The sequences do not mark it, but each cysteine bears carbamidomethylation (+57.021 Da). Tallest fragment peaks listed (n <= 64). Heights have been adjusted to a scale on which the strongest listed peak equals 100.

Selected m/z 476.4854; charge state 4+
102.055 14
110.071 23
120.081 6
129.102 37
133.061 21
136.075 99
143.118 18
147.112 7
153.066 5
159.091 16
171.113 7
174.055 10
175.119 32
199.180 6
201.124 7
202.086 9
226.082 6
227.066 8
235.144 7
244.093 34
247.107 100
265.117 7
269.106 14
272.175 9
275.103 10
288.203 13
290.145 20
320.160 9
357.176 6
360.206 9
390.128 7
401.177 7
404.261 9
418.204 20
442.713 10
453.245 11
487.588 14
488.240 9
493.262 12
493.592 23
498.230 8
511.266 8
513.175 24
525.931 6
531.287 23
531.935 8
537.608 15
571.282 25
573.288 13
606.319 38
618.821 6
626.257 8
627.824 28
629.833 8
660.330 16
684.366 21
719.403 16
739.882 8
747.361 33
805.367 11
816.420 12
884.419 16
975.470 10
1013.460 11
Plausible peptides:
#1 EYDQLLKEHSELQDR [0.99]
Mods: none | Molecular formula: C81H127N23O30 | Calculated mass: 1901.9119 Da | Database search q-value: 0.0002 | Protein match: B-cell receptor-associated protein 29 (BCAP29, Q9UHQ4) | Location: 218-232 | Measured neutral mass: 1901.912 Da | Order taken from the database: E1-Y2, D3-Q4
Explained peaks: a1 at 102.055, imm H at 110.071, imm Y at 136.075, y1 at 175.119, internal DQ at 244.093, a2 at 265.117, b2-H2O at 275.103, y2 at 290.145, internal DQL at 357.176, b3-H2O at 390.128, y3-NH3 at 401.177, y3 at 418.204, y7^2 at 442.713, y8-H2O^2 at 498.230, y4 at 531.287, y13^3 at 537.608, y9^2 at 571.282, y10-H2O^2 at 618.821, y10^2 at 627.824, y5 at 660.330, y11^2 at 684.366, y12-NH3^2 at 739.882, y6 at 747.361, y7 at 884.419, y8 at 1013.460
Further peaks fit a co-eluting peptide: MHEDINEEWISDKTR, 4+, precursor 476.47. Ions: b2 at 269.106, y3 at 404.261, b4 at 513.175, y5 at 606.319, b5 at 626.257, y6 at 719.403

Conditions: organism=Homo sapiens. Recorded for this sample: material: right atrium biopsy; clinical group: mitral valve regurgitation; fraction: 10. Digestion enzyme: trypsin. Spectra from Q Exactive, fragmentation method HCD.